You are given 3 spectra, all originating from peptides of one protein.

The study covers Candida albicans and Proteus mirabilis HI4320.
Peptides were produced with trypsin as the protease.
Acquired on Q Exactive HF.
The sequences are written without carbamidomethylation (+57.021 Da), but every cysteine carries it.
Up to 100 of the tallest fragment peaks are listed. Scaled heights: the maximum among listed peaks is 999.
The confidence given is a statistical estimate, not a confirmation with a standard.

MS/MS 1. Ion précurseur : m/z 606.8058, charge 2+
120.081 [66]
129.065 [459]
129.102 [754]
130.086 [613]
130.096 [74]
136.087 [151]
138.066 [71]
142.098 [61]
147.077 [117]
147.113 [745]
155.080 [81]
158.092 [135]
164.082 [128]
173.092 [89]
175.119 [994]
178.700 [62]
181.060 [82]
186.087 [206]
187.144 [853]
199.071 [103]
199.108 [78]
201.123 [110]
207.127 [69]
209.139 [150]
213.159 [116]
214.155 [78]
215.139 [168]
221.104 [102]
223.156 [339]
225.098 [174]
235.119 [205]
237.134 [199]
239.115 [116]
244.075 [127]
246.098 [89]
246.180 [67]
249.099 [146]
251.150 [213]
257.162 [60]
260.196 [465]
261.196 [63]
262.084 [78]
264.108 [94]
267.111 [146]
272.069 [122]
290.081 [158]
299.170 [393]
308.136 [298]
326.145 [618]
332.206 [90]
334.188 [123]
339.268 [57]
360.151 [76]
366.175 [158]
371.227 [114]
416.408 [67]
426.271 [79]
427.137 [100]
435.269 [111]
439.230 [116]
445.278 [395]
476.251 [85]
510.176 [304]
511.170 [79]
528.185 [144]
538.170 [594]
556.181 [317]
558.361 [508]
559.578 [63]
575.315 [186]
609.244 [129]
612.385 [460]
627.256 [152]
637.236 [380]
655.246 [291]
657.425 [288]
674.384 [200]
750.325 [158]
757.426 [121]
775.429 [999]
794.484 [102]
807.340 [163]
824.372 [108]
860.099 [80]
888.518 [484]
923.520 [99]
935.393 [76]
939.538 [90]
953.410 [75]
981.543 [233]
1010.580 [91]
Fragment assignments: 147.113 = y1 +K, 260.196 = y2 +L, 445.278 = y4 +GQ, 558.361 = y5 +L, 657.425 = y6 +V, 794.484 = y7 +H, 923.520 = y8 +E, 290.081 = b2 +EC, 556.181 = b4 +EH, 655.246 = b5 +V, 953.410 = b8 +LGQ, 129.102 = y1-H2O, 130.086 = y1-NH3, 371.227 = y3-NH3, 272.069 = b2-H2O, 538.170 = b4-H2O, 637.236 = b5-H2O, 750.325 = b6-H2O, 807.340 = b7-H2O, 935.393 = b8-H2O, 262.084 = a2, 528.185 = a4, 627.256 = a5, 299.170 = int LGQ, 366.175 = int EHV, 427.137 = int CEH
Candidates:
  ECEHVLGQLK, probability 99%
Probably co-isolated: TSHITVVVSDR (2+, m/z 607.33): 175.119 = y1, 326.145 = b3, 439.230 = b4, 575.315 = y5, 674.384 = y6, 775.429 = y7, 888.518 = y8

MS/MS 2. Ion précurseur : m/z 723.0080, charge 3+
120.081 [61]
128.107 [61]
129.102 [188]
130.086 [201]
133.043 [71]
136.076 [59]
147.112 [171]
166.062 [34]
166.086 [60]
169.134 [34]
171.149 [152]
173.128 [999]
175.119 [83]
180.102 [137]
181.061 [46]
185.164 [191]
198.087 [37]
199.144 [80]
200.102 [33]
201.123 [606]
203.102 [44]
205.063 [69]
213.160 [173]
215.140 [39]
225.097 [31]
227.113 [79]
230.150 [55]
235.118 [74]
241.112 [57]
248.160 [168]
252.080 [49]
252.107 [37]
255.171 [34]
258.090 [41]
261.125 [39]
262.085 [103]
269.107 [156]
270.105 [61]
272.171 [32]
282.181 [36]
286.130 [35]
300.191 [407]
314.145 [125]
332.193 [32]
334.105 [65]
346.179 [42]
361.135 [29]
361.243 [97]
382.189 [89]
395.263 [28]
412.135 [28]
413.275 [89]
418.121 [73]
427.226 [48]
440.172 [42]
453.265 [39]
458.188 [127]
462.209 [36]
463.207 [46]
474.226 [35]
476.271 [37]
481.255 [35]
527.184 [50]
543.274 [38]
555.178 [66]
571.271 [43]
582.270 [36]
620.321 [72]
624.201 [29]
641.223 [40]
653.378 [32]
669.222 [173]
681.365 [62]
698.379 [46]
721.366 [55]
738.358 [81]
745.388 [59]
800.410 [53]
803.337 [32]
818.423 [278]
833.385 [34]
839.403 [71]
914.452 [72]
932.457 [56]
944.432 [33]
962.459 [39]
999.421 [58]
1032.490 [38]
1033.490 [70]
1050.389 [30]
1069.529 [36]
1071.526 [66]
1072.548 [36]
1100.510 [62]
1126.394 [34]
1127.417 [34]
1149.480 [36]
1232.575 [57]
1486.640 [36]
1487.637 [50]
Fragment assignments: 147.112 = y1 +K, 248.160 = y2 +T, 361.243 = y3 +L, 476.271 = y4 +D, 620.321 = y6 +GS, 721.366 = y7 +T, 818.423 = y8 +P, 932.457 = y9 +N, 1069.529 = y10 +H, 1486.640 = y13 +PCC, 201.123 = b2 +SI, 300.191 = b3 +V, 413.275 = b4 +L, 129.102 = y1-H2O, 130.086 = y1-NH3, 230.150 = y2-H2O, 800.410 = y8-H2O, 914.452 = y9-H2O, 282.181 = b3-H2O, 395.263 = b4-H2O, 173.128 = a2, 185.164 = int IV-CO, 213.160 = int IV, 215.140 = int LT, 235.118 = int HP, 241.112 = int MH-CO, 252.107 = int HN, 258.090 = int PC, 269.107 = int MH, 361.135 = int TGSD, 382.189 = int LMH, 418.121 = int PCC, 458.188 = int PTGSD, 481.255 = int VLMH, 555.178 = int HPCC, 571.271 = int PTGSDL, 669.222 = int PCCHN, 133.043 = immonium C(cam), 1487.637 = y13 iso1
Candidates:
  SIVLMHPCCHNPTGSDLTK, probability 99%

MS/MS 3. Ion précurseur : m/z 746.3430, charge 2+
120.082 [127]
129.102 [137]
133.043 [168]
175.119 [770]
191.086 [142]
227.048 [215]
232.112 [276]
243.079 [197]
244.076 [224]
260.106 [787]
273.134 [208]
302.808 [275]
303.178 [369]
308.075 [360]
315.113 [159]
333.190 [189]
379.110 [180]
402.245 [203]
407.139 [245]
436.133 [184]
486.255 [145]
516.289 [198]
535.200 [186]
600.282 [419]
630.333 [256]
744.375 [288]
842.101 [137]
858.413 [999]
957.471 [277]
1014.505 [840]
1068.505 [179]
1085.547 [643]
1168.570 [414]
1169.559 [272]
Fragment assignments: 175.119 = y1 +R, 303.178 = y2 +Q, 402.245 = y3 +V, 516.289 = y4 +N, 630.333 = y5 +N, 744.375 = y6 +N, 858.413 = y7 +N, 1014.505 = y9 +GV, 1085.547 = y10 +A, 260.106 = b2 +VC, 407.139 = b3 +M(+15.99), 535.200 = b5 +AG, 232.112 = a2, 308.075 = int CM(+15.99), 379.110 = int CM(+15.99)A, 436.133 = int CM(+15.99)AG, 133.043 = immonium C(cam)
Candidates:
  VCM(+15.99)AGVNNNNVQR, probability 99%

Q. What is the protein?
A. Aminotransferase (tyrB, B4EYI8, Proteus mirabilis).

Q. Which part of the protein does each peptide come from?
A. SIVLMHPCCHNPTGSDLTK (174-192), ECEHVLGQLK (268-277), VCMAGVNNNNVQR (376-388).

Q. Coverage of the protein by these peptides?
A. Covered: 42 of 397 residues = 11%.